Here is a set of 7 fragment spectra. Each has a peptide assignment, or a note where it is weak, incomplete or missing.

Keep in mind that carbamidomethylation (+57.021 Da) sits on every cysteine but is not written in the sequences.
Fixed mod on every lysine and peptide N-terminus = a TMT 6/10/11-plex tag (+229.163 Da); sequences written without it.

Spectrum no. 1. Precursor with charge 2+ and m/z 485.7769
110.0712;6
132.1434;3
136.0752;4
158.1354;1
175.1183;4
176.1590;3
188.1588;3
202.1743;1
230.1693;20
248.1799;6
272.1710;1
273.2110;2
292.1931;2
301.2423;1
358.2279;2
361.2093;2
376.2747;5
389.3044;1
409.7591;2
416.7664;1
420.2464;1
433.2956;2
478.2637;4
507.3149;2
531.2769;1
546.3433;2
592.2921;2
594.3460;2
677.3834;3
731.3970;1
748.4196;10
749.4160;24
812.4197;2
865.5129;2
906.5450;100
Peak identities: no assignments
Sequence: unknown
Neutral mass: 969.539 Da

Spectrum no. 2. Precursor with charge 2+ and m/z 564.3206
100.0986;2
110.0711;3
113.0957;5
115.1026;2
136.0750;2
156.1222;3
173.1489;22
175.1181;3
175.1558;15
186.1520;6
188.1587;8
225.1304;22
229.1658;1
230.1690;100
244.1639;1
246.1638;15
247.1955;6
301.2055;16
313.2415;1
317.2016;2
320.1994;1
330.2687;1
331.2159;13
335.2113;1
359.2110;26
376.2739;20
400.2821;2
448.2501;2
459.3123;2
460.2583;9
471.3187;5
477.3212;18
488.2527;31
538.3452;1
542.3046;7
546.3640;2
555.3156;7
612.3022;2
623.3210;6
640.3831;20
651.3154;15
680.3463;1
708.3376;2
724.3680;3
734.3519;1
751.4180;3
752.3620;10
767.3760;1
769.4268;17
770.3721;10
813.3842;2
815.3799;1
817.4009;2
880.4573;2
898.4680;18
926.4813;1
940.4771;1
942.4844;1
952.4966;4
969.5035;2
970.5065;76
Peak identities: no assignments
Sequence: not identified
Neutral mass: 1126.627 Da

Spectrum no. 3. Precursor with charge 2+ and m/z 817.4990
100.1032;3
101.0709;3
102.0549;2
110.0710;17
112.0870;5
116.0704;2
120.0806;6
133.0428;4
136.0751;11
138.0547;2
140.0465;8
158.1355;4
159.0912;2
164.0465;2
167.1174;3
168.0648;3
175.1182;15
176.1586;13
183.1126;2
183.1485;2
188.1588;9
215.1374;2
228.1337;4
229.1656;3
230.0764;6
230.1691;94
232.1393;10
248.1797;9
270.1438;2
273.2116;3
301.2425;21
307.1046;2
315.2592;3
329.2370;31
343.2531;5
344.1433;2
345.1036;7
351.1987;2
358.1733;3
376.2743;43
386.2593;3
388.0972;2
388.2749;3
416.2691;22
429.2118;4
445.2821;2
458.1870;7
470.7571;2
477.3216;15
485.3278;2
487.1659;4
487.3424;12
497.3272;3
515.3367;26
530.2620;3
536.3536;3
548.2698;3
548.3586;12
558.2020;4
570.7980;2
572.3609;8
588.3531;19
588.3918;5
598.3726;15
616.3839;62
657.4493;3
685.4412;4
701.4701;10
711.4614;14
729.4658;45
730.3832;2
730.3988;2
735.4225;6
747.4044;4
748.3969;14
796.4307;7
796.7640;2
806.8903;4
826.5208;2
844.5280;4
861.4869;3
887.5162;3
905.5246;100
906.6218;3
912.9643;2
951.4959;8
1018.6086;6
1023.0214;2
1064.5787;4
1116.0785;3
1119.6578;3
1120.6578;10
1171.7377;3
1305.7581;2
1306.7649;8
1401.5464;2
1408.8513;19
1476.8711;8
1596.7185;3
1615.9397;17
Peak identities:
376.2743 → y1 +K
477.3216 → y2 +T
548.3586 → y3 +A
905.5246 → y6 +PPY
1018.6086 → y7 +L
1119.6578 → y8 +T
1305.7581 → y10 +SV
329.2370 → b1 +V
416.2691 → b2 +S
515.3367 → b3 +V
616.3839 → b4 +T
729.4658 → b5 +L
826.5208 → b6 +P
887.5162 → y6-H2O
497.3272 → b3-H2O
598.3726 → b4-H2O
711.4614 → b5-H2O
301.2425 → a1
388.2749 → a2
487.3424 → a3
588.3918 → a4
701.4701 → a5
215.1374 → int TL
358.1733 → int PPY
429.2118 → int PPYA
530.2620 → int PPYAT
136.0751 → imm Y
230.1691 → cleaved tag
Sequence: VSVTLPPYATK
Confidence in the match: 98%
Molecular formula: C71[13C]8H130N14[15N]2O20
Precursor error: -1.3 ppm
Matched intensity: 60%
Bond coverage: 9 of 10
Neutral mass: 1632.983 Da

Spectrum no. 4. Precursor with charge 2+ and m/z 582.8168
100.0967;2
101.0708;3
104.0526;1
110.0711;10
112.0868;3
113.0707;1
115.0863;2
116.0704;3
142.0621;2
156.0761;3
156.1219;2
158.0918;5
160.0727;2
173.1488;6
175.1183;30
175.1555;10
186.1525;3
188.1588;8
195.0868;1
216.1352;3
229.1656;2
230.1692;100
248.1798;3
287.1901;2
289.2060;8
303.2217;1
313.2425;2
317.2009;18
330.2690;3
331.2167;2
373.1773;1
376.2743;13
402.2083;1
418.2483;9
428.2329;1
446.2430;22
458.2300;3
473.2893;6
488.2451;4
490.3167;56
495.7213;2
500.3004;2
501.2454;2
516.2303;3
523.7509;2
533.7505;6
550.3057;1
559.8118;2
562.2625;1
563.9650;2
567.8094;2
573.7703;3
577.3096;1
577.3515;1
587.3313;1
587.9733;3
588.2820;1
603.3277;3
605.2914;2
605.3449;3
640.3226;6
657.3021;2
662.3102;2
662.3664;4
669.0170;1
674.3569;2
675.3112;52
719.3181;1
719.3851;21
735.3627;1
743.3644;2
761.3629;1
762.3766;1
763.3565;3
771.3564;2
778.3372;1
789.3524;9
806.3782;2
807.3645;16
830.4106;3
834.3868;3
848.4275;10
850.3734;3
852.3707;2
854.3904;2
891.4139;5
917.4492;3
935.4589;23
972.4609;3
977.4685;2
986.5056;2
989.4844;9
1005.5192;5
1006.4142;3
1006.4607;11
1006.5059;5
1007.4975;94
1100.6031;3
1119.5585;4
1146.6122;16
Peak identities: no assignments
Sequence: none found
Neutral mass: 1163.619 Da

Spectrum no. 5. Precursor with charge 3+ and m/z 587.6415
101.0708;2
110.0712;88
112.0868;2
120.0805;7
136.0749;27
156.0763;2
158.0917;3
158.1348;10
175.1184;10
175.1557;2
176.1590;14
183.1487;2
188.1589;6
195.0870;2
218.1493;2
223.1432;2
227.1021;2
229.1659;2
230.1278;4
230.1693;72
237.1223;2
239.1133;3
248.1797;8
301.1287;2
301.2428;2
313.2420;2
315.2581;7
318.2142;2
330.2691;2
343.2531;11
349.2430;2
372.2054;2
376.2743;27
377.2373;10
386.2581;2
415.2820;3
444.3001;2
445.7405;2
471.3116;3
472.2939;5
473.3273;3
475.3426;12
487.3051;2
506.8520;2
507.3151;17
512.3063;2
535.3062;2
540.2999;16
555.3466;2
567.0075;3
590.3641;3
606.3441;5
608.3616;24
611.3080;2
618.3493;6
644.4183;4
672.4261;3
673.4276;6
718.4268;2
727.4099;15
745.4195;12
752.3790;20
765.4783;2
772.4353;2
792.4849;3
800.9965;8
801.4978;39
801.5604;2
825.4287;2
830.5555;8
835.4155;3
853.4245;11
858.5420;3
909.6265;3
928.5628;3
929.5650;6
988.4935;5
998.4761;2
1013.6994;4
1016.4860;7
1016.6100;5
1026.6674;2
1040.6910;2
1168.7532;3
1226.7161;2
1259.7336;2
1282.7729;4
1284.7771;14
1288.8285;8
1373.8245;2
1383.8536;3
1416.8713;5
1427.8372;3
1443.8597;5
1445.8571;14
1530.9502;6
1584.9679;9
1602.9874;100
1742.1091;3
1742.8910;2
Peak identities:
376.2743 → y1 +K
507.3151 → y2 +M
608.3616 → y3 +T
745.4195 → y4 +H
611.3080 → y8++
377.2373 → b1 +F
540.2999 → b2 +Y
752.3790 → b4 +PD
853.4245 → b5 +T
1016.4860 → b6 +Y
727.4099 → y4-H2O
445.7405 → y5-H2O++
835.4155 → b5-H2O
998.4761 → b6-H2O
349.2430 → a1
512.3063 → a2
825.4287 → a5
988.4935 → a6
110.0712 → imm H
120.0805 → imm F
136.0749 → imm Y
230.1693 → cleaved tag
Sequence: FYPDTYHTMK
Confidence in the match: 98%
Molecular formula: C77[13C]8H123N15[15N]2O21S
Precursor error: +1.0 ppm
Matched intensity: 45%
Bond coverage: 8 of 9
Neutral mass: 1759.903 Da

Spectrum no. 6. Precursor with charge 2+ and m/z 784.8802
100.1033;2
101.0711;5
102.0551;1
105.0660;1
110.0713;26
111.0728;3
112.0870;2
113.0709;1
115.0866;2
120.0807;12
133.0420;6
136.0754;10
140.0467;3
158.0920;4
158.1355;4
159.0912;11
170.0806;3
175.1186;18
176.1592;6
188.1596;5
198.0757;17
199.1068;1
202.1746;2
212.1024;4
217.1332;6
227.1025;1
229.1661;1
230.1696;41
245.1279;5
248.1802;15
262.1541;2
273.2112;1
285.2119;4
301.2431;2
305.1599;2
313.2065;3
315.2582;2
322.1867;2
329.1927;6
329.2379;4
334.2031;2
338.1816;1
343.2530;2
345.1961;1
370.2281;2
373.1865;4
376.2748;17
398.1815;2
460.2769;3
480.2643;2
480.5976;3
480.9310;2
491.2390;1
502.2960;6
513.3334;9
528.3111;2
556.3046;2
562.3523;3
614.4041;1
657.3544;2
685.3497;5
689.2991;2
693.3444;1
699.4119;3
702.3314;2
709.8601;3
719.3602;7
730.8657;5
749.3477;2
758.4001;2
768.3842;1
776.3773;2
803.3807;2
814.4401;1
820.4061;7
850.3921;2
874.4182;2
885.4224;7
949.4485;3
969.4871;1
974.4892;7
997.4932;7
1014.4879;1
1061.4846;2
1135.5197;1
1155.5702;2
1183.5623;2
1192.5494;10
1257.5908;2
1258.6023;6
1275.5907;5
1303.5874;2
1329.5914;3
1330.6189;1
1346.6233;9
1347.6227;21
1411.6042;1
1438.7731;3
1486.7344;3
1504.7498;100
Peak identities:
175.1186 → y1 +R
322.1867 → y2 +F
719.3602 → y5 +PNW
820.4061 → y6 +T
949.4485 → y7 +E
1135.5197 → y8 +W
1192.5494 → y9 +G
749.3477 → b4
850.3921 → b5 +T
1061.4846 → b7 +PN
158.0920 → y1-NH3
305.1599 → y2-NH3
491.2390 → y3-NH3
702.3314 → y5-NH3
803.3807 → y6-NH3
370.2281 → b2-CH4SO
556.3046 → b3-CH4SO
685.3497 → b4-CH4SO
997.4932 → b7-CH4SO
1183.5623 → b8-CH4SO
102.0551 → imm E
112.0870 → imm R-NH3
120.0807 → imm F
159.0912 → imm W
230.1696 → cleaved tag
Sequence: M[Oxidation]GWETPNWFR
Confidence in the match: 99%
Molecular formula: C70[13C]4H102N17[15N]O18S
Precursor error: +0.9 ppm
Matched intensity: 27%
Bond coverage: 8 of 9
Neutral mass: 1567.746 Da

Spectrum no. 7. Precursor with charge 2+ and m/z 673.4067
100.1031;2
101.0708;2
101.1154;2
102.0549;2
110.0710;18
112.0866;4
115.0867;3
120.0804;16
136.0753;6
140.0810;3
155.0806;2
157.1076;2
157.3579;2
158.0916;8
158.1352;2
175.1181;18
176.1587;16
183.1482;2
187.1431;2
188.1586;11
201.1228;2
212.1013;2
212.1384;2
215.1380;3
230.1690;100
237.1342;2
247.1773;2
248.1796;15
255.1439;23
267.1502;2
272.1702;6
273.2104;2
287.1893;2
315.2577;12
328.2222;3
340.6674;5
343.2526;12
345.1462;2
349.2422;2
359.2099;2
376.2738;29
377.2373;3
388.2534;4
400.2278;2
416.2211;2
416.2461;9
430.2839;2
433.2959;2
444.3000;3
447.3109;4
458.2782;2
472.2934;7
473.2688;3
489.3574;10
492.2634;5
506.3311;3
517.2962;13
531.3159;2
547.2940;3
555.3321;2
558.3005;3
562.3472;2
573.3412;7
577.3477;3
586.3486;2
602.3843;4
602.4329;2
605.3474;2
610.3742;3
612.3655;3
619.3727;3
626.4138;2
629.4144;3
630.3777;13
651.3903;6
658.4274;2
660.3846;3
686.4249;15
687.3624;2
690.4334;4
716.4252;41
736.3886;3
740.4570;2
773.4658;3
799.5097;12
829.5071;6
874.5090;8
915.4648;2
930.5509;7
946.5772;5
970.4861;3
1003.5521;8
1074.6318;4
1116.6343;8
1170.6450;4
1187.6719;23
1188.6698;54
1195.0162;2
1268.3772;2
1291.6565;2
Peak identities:
376.2738 → y1 +K
562.3472 → y2 +W
619.3727 → y3 +G
716.4252 → y4 +P
829.5071 → y5 +L
930.5509 → y6 +T
416.2461 → b1 +W
517.2962 → b2 +T
630.3777 → b3 +L
612.3655 → b3-H2O
388.2534 → a1
602.3843 → a3
230.1690 → cleaved tag
Sequence: WTLPGWK
Confidence in the match: 90%
Molecular formula: C61[13C]8H102N12[15N]2O13
Precursor error: +2.1 ppm
Matched intensity: 33%
Bond coverage: 6 of 6
Neutral mass: 1344.799 Da

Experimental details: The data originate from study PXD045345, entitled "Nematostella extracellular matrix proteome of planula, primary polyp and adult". Sample species: Nematostella vectensis. Protein cleavage by trypsin. Instrument used: Q Exactive.